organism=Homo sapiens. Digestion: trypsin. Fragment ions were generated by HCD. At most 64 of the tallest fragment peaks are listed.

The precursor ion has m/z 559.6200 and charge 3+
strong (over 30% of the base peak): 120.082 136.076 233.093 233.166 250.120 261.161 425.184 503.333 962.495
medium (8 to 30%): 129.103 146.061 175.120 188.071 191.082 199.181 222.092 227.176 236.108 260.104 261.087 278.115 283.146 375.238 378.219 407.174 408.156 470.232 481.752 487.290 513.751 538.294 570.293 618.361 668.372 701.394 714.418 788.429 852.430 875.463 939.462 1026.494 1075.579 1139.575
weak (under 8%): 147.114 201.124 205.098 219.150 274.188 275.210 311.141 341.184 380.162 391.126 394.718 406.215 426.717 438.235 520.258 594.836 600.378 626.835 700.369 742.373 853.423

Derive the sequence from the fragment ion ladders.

With m/z 559.6200 and charge 3+, the precursor has a neutral mass of 1675.838 Da.

y series, read from the C-terminus, starting from water plus a proton (19.018):
y1 175.120: +156.102 = R
y2 274.188: +99.068 = V
y3 375.238: +101.050 = T
y4 503.333: +128.095 = K
y5 618.361: +115.028 = D
y7 852.430: +234.069 = possibly M(+15.99) + S (order not shown)
y8 939.462: +87.032 = S
y9 1026.494: +87.032 = S
y10 1139.575: +113.081 = L/I
From the last y ion up to MH+: 537.27 = a gap, left open

b ions: N-terminus first, starting mass one proton (1.007):
b2 278.115: +277.108 = possibly N + Y (order not shown)
b3 425.184: +147.069 = F

Across the two ladders, b 425.184 to the complement of y 1139.575: 113.09 = L/I

The steps fix <gap 277.108>FLLSS<gap 234.069>DKTVR, where a mass stands for residues that they leave open. L is written for L/I.

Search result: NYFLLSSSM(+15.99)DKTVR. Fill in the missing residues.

277.108 = NY (calculated 277.106)
234.069 = SM(+15.99) (calculated 234.067)
Whole peptide: calculated 1675.824 Da, measured 1675.838.

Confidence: 99%
Fragment annotation:
120.082  imm(F)
136.076  imm(Y)
175.120  y(1)
199.181  internal LL-CO
201.124  internal LS
227.176  internal LL
233.166  internal FL-CO
250.120  a(2)
260.104  b(2)-H2O
261.087  b(2)-NH3
261.161  internal FL
274.188  y(2)
278.115  b(2)
283.146  internal YF-CO
311.141  internal YF
375.238  y(3)
394.718  y(7)-CH4SO++
407.174  b(3)-H2O
408.156  b(3)-NH3
425.184  b(3)
426.717  y(7)++
438.235  y(8)-CH4SO++
470.232  y(8)++
481.752  y(9)-CH4SO++
503.333  y(4)
513.751  y(9)++
520.258  b(4)-H2O
538.294  y(10)-CH4SO++
570.293  y(10)++
594.836  y(11)-CH4SO++
618.361  y(5)
626.835  y(11)++
668.372  y(12)-CH4SO++
700.369  y(12)++
701.394  y(6)-CH4SO
788.429  y(7)-CH4SO
852.430  y(7)
875.463  y(8)-CH4SO
939.462  y(8)
962.495  y(9)-CH4SO
1026.494  y(9)
1075.579  y(10)-CH4SO
1139.575  y(10)